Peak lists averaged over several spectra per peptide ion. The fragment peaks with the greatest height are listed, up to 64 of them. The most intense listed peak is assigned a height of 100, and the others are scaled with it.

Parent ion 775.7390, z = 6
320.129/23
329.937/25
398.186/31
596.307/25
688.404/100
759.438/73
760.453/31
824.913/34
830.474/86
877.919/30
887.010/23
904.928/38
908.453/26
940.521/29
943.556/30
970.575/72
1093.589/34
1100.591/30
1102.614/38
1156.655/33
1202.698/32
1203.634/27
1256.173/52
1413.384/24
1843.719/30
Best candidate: DDFANETHRPLGPVVC[Carbamidomethyl]ISPWNFPLAIFTGQIAAALAAGNSVLAK [0.60]
Ions assigned: {"398.19": "internal PWN", "688.40": "y7", "759.44": "y8", "760.45": "y8 iso1", "824.91": "b15^2", "830.47": "y9", "904.93": "b16^2", "943.56": "y10", "1156.66": "y13"}

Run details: The biological material was derived from Escherichia coli. MS2 fragmentation method: HCD.